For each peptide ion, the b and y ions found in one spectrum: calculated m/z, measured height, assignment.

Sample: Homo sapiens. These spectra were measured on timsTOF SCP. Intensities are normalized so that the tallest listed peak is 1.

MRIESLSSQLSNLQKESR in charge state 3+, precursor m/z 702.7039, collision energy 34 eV
201.12 0.09 <b3++>,
260.15 0.08 <y4++>,
262.15 0.53 <y2+>,
288.15 0.08 <b2+>,
309.16 0.10 <b5++>,
324.18 0.12 <y5++>,
365.70 0.15 <b6++>,
380.72 0.10 <y6++>,
391.19 0.30 <y3+>,
401.23 0.08 <b3+>,
409.22 0.09 <b7++>,
437.74 0.23 <y7++>,
452.73 0.08 <b8++>,
481.26 0.36 <y8++>,
516.76 0.27 <b9++>,
519.29 0.57 <y4+>,
530.28 0.25 <b4+>,
537.80 0.16 <y9++>,
573.30 0.16 <b10++>,
601.83 0.10 <y10++>,
616.82 0.07 <b11++>,
617.31 0.57 <b5+>,
645.34 0.09 <y11++>,
647.35 0.20 <y5+>,
673.84 0.06 <b12++>,
688.86 0.16 <y12++>,
730.38 0.17 <b13++>,
730.39 0.62 <b6+>,
745.40 0.16 <y13++>,
760.43 0.36 <y6+>,
788.92 0.14 <y14++>,
794.41 0.06 <b14++>,
817.42 0.50 <b7+>,
853.44 0.01 <y15++>,
858.46 0.17 <b15++>,
874.47 0.56 <y7+>,
904.46 0.42 <b8+>,
909.98 0.07 <y16++>,
922.98 0.27 <b16++>,
961.51 1.00 <y8+>,
966.50 0.09 <b17++>,
1032.51 0.50 <b9+>,
1074.59 0.12 <y9+>,
1145.60 0.09 <b10+>,
1202.65 0.03 <y10+>,
1232.63 0.13 <b11+>,
1289.68 0.02 <y11+>,
1346.67 0.06 <b12+>,
1376.71 0.01 <y12+>

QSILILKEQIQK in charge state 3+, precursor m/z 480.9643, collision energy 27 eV
216.10 0.49 <b2+>,
329.18 0.42 <b3+>,
388.26 0.88 <y3+>,
442.27 0.24 <b4+>,
443.77 0.94 <y7++>,
500.31 0.73 <y8++>,
516.31 0.46 <y4+>,
556.86 0.99 <y9++>,
613.40 0.47 <y10++>,
645.36 0.36 <y5+>,
656.91 1.00 <y11++>,
668.43 0.23 <b6+>,
773.45 0.50 <y6+>,
886.54 0.20 <y7+>,
999.62 0.21 <y8+>

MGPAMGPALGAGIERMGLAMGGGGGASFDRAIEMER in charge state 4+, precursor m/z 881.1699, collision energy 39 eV
286.12 0.51 <b3+>,
339.17 0.57 <y5++>,
357.16 0.61 <b4+>,
435.20 0.56 <y3+>,
452.74 0.58 <y7++>,
488.20 1.00 <b5+>,
510.25 0.35 <y8++>,
545.22 0.34 <b6+>,
564.24 0.10 <y4+>,
662.82 0.40 <y11++>,
713.31 0.66 <b8+>,
719.84 0.45 <y13++>,
748.35 0.21 <y14++>,
805.37 0.49 <y16++>

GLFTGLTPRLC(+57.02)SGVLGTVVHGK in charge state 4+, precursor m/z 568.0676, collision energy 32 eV
270.17 0.36 <y5++>,
341.19 0.38 <y3+>,
349.20 1.00 <y7++>,
440.26 0.40 <y4+>,
539.33 0.19 <y5+>,
640.38 0.23 <y6+>,
690.38 0.36 <b7+>,
697.40 0.29 <y7+>,
810.48 0.22 <y8+>,
897.51 0.29 <y17++>

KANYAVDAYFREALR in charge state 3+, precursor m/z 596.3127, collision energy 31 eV
288.20 0.45 <y2+>,
314.18 0.46 <b3+>,
359.24 0.21 <y3+>,
477.25 0.28 <b4+>,
477.76 0.72 <y7++>,
488.28 0.33 <y4+>,
513.28 0.67 <y8++>,
548.28 0.49 <b5+>,
570.79 0.59 <y9++>,
620.33 0.55 <y10++>,
647.35 0.64 <b6+>,
650.33 0.08 <b11++>,
655.85 0.42 <y11++>,
737.38 1.00 <y12++>,
762.38 0.20 <b7+>,
791.45 0.33 <y6+>,
794.40 0.53 <y13++>,
806.91 0.34 <b14++>,
829.92 0.48 <y14++>,
996.48 0.30 <b9+>

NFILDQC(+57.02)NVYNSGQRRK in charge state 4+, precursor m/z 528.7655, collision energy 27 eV
375.20 0.53 <b3+>,
423.24 0.55 <y7++>,
488.29 0.38 <b4+>,
504.77 1.00 <y8++>,
554.30 0.73 <y9++>,
603.31 0.30 <b5+>,
611.33 0.78 <y10++>,
644.40 0.20 <y5+>,
691.34 0.50 <y11++>,
731.37 0.19 <b6+>,
731.43 0.14 <y6+>,
755.37 0.33 <y12++>,
812.88 0.25 <y13++>,
869.43 0.53 <y14++>

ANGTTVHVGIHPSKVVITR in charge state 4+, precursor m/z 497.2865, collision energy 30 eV
243.11 0.13 <b3+>,
276.17 0.25 <y2+>,
358.24 0.35 <y6++>,
389.25 0.34 <y3+>,
401.76 0.14 <y7++>,
419.21 0.14 <b9++>,
450.29 0.33 <y8++>,
488.32 1.00 <y4+>,
518.82 0.31 <y9++>,
544.29 0.09 <b11++>,
587.39 0.59 <y5+>,
603.87 0.25 <y11++>,
636.33 0.05 <b13++>,
653.40 0.10 <y12++>,
715.48 0.29 <y6+>,
721.93 0.24 <y13++>,
771.47 0.12 <y14++>,
802.51 0.19 <y7+>,
821.99 0.20 <y15++>,
837.42 0.14 <b9+>,
872.52 0.09 <y16++>,
899.57 0.43 <y8+>,
901.03 0.17 <y17++>,
1036.63 0.16 <y9+>,
1184.62 0.12 <b12+>,
1206.73 0.02 <y11+>,
1305.80 0.08 <y12+>

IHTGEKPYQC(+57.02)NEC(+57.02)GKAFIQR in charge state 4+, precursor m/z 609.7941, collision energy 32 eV
251.15 0.39 <b2+>,
282.17 0.42 <y4++>,
303.18 0.43 <y2+>,
352.20 0.09 <b3+>,
416.26 0.83 <y3+>,
463.74 0.51 <b8++>,
490.26 1.00 <y8++>,
538.26 0.28 <b5+>,
563.33 0.29 <y4+>,
634.37 0.50 <y5+>,
691.82 0.41 <y11++>,
755.85 0.39 <y12++>,
819.48 0.19 <y7+>,
837.38 0.79 <y13++>,
885.91 0.17 <y14++>,
926.47 0.30 <b8+>,
979.51 0.62 <y8+>

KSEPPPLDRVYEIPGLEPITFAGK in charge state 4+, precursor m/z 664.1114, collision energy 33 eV
345.18 1.00 <b3+>,
367.22 0.65 <y7++>,
442.23 0.73 <b4+>,
516.79 0.64 <y10++>,
523.29 0.57 <y5+>,
565.32 0.78 <y11++>,
733.42 0.52 <y7+>,
749.42 0.59 <b7+>,
762.91 0.56 <b13++>,
811.43 0.54 <b14++>,
839.94 0.81 <b15++>,
862.47 0.36 <y8+>,
961.01 0.50 <b17++>,
1032.57 0.48 <y10+>

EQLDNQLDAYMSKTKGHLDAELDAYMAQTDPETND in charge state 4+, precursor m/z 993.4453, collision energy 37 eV
248.09 0.27 <y2+>,
258.11 0.12 <b2+>,
349.14 0.22 <y3+>,
371.19 0.50 <b3+>,
478.18 0.23 <y4+>,
486.22 0.12 <b4+>,
575.23 1.00 <y5+>,
690.26 0.14 <y6+>,
728.32 0.18 <b6+>,
791.31 0.19 <y7+>,
841.41 0.17 <b7+>,
919.36 0.20 <y8+>,
990.40 0.15 <y9+>,
1027.47 0.04 <b9+>,
1121.44 0.33 <y10+>

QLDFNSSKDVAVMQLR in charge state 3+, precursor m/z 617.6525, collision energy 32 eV
242.15 0.42 <b2+>,
416.26 0.55 <y3+>,
530.30 0.53 <y9++>,
547.30 0.43 <y4+>,
617.33 0.39 <y11++>,
618.29 0.43 <b5+>,
646.37 0.47 <y5+>,
674.36 0.41 <y12++>,
705.32 0.32 <b6+>,
717.41 0.29 <y6+>,
718.35 0.57 <b13++>,
747.89 0.28 <y13++>,
805.40 0.67 <y14++>,
816.48 0.13 <y7+>,
838.92 1.00 <b15++>,
861.95 0.43 <y15++>,
931.50 0.20 <y8+>

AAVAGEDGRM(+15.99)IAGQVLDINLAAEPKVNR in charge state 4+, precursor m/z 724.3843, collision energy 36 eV
242.15 0.31 <b3+>,
307.19 0.48 <y5++>,
313.19 0.42 <b4+>,
370.21 0.08 <b5+>,
414.20 0.49 <b9++>,
442.75 0.33 <y8++>,
487.72 0.06 <b10++>,
499.25 0.32 <b6+>,
499.29 0.44 <y9++>,
544.26 0.31 <b11++>,
556.31 0.40 <y10++>,
612.86 0.28 <y11++>,
613.38 1.00 <y5+>,
670.37 0.38 <y12++>,
672.32 0.44 <b14++>,
726.91 0.39 <y13++>,
742.42 0.90 <y6+>,
776.45 0.28 <y14++>,
813.46 0.46 <y7+>,
827.40 0.42 <b9+>,
868.99 0.21 <y16++>,
884.49 0.55 <y8+>,
997.58 0.15 <y9+>,
1041.54 0.31 <b21++>,
1111.62 0.11 <y10+>,
1112.62 0.12 <y20++>,
1360.71 0.12 <b27++>